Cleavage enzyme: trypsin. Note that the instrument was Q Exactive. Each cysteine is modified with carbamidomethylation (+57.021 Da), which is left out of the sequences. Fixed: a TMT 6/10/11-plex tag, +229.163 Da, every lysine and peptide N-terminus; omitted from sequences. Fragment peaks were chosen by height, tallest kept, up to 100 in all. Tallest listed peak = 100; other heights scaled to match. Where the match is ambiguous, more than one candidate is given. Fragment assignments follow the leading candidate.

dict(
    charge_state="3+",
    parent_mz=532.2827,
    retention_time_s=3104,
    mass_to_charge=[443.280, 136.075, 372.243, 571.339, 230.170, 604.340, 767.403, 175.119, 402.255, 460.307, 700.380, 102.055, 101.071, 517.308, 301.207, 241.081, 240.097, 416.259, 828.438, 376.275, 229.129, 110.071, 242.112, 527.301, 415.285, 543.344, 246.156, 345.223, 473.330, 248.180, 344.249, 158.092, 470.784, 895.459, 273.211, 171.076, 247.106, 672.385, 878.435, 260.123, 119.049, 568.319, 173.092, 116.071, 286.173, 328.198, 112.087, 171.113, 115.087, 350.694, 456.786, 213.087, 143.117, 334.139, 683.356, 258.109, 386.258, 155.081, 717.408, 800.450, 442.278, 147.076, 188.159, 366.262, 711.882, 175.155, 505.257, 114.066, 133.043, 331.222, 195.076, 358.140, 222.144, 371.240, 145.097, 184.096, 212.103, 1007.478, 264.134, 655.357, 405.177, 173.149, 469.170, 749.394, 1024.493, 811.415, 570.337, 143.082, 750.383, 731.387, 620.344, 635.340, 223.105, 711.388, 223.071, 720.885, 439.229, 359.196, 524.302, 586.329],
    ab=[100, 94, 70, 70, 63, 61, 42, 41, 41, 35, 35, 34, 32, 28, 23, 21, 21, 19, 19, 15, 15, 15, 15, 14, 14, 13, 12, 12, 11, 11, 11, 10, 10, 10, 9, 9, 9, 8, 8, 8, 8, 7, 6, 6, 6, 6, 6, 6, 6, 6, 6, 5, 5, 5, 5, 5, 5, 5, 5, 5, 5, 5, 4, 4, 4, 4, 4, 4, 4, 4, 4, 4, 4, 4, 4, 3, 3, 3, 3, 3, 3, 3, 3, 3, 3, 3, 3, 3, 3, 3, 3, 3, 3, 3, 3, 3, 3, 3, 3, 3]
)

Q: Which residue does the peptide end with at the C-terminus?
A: It is arginine (R).

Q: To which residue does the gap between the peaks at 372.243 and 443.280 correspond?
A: Subtraction gives 71.037, which matches the residue mass of alanine (A) (71.037).

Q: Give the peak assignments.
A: y1 +R = 175.119, y2 +A = 246.156, y3 +V = 345.223, y4 +A = 416.259, y5 +T = 517.308, y6 +S = 604.340, y7 +Y = 767.403, y8 +Q = 895.459, b1 +A = 301.207, b2 +A = 372.243, b3 +A = 443.280, b4 +Q = 571.339, b5 +E = 700.380, b6 +Q = 828.438, y1-NH3 = 158.092, y2-NH3 = 229.129, y3-NH3 = 328.198, y6-H2O = 586.329, y7-H2O = 749.394, y7-NH3 = 750.383, y8-NH3 = 878.435, y8-H2O^2 = 439.229, y9-NH3 = 1007.478, b5-NH3 = 683.356, b6-NH3 = 811.415, a1 = 273.211, a2 = 344.249, a3 = 415.285, a4 = 543.344, a5 = 672.385, internal AA-CO = 115.087, internal AA = 143.082, internal AV-CO = 143.117, internal TA-CO = 145.097, internal TA-H2O = 155.081, internal AV = 171.113, internal TA = 173.092, internal QE-H2O = 240.097, internal STA-H2O = 242.112, internal QE = 258.109, internal STA = 260.123, imm. Q = 101.071, imm. E = 102.055, imm. R-NH3 = 112.087, imm. Y = 136.075, whole tag = 230.170

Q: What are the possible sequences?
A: AAAQEQYSTAVAR
How sure: confident, 99%
Close rivals: -

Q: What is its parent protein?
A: Inter-alpha-trypsin inhibitor heavy chain 4 (ITIH4, A0ABI7XZM6), residues 154 to 166.